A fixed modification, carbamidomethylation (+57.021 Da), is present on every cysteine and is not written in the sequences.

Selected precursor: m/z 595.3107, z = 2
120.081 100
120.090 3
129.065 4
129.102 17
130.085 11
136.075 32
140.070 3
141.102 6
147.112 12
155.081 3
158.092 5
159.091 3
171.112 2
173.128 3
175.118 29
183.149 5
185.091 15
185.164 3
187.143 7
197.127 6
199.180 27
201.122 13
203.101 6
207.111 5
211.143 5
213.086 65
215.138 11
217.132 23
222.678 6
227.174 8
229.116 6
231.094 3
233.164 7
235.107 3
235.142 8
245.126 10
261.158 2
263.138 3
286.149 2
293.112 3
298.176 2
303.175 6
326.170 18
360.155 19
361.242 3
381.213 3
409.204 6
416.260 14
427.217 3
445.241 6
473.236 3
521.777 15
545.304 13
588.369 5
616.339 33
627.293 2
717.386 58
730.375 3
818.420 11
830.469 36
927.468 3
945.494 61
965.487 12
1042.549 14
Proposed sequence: FPDLTAELQR
Certainty: high
Chemical formula: C53H84N14O17; Calculated monoisotopic mass: 1188.6139 Da; Share of listed intensity explained: 71%; Cleavages seen: 9 of 9; Source protein: DNA mismatch repair protein Msh6 (Msh6, P54276); Residues: 899-908; Neutral mass: 1188.607 Da; Order taken from the database: none
Matched peaks: 120.081 (Imm-F), 158.092 (y1-NH3), 175.118 (y1), 185.091 (internal PD-CO), 187.143 (internal LT-CO), 197.127 (internal LT-H2O), 201.122 (internal DL-CO), 213.086 (internal PD), 215.138 (internal LT), 217.132 (a2), 229.116 (internal DL), 245.126 (b2), 286.149 (y2-NH3), 303.175 (y2), 326.170 (internal PDL), 360.155 (b3), 416.260 (y3), 427.217 (internal PDLT), 445.241 (a4), 473.236 (b4), 521.777 (y9++), 545.304 (y4), 616.339 (y5), 627.293 (internal PDLTAE), 717.386 (y6), 830.469 (y7), 945.494 (y8), 1042.549 (y9)

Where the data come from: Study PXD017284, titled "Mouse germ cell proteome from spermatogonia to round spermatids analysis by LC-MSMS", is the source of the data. Sample organism: Mus musculus. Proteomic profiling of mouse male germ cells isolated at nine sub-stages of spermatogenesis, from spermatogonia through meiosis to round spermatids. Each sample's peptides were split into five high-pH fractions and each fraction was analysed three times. Sample details: material: male germ cells; fraction: fraction 2. Peptides were generated by digestion with trypsin. Tandem mass spectra were obtained on Q Exactive HF by means of HCD fragmentation.